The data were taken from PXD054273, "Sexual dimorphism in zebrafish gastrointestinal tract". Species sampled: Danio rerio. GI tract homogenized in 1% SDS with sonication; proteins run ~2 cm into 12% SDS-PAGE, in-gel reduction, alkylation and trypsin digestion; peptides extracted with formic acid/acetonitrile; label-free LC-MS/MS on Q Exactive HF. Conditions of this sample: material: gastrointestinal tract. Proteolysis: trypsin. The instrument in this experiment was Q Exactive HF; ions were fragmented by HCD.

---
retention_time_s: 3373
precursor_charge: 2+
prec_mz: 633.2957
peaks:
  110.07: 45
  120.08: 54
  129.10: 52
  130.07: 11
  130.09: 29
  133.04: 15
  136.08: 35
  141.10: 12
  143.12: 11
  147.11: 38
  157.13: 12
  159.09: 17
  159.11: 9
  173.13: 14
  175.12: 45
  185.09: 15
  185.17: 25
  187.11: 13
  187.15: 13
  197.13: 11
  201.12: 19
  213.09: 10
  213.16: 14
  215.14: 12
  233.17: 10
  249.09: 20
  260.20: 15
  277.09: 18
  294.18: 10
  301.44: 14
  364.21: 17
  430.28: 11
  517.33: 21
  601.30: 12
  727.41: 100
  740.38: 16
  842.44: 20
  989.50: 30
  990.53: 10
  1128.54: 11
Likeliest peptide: M(+15.99)EFDPENLVR (high)
Modified residues: oxidation on M1 | Chemical formula: C54H84N14O19S | Calculated mass: 1264.5758 Da | Precursor error: +0.8 ppm | Matched intensity: 38% | Bonds covered: 4 of 9 | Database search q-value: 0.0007 | From protein: Aldehyde oxidase 6 (aox6, F1Q5R8) | Organism: Danio rerio | Measured neutral mass: 1264.577 Da
Peaks accounted for: {"F immonium": 120.08, "y1": 175.12, "b2-CH4SO": 213.09, "a2": 249.09, "b2": 277.09, "y6^2": 364.21, "parent-CH4SO^2": 601.30, "y6": 727.41, "y7": 842.44, "y8": 989.50}